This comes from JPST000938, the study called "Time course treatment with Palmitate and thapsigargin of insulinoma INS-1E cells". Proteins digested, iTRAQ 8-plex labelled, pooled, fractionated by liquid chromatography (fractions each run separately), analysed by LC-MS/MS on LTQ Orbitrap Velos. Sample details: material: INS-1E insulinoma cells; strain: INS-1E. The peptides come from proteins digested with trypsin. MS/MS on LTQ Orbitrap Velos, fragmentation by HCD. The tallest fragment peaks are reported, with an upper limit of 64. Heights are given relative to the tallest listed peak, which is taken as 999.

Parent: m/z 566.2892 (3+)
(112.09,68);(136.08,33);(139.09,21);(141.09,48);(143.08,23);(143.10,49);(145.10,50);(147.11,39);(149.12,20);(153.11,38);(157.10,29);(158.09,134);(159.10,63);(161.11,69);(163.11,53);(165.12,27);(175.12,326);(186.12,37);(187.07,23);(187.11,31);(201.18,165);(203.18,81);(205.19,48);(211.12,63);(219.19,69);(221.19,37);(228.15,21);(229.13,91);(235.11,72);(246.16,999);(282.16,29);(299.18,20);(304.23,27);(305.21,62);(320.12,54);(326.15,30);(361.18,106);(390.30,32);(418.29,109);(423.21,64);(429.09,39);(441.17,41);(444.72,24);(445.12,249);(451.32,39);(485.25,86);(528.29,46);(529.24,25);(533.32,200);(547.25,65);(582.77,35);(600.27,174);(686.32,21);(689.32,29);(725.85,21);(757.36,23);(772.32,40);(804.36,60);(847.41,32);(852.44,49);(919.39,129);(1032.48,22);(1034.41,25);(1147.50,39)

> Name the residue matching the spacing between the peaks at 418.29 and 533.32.
The residue matching the gap of 115.03 is aspartate (D), residue mass 115.03.

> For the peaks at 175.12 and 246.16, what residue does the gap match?
The spacing of 71.04 matches alanine (A), whose residue mass is 71.04.

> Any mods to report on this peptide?
Yes, this peptide carries an iTRAQ 8-plex tag on the N-terminus.

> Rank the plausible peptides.
[iTRAQ8plex]-IDFGDAARADDAR 99%

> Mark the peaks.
{"imm(R-17)": 112.09, "AA internal": 143.08, "y1-17": 158.09, "y1": 175.12, "DA internal": 187.07, "y2-18": 228.15, "y2-17": 229.13, "y2": 246.16, "AAR internal": 299.18, "whole tag": 305.21, "DFG internal": 320.12, "y3": 361.18, "a1": 390.30, "b1": 418.29, "y8^2+": 423.21, "y5-18": 529.24, "b2": 533.32, "y5": 547.25, "y11^2+": 582.77, "y6-17": 686.32, "y7-17": 757.36, "b5": 852.44, "y11-17": 1147.50}

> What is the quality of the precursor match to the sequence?
The computed m/z is 566.2900; the error is therefore -1.5 ppm.

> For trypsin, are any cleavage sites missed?
The peptide has 1, after R8.

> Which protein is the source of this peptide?
Guanine nucleotide-binding protein G(i) subunit alpha-1 (Gnai1, P10824, Rattus norvegicus), residues 93 to 105.

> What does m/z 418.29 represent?
mz=418.29; ion=b1; description=the first residue (I), charge 1+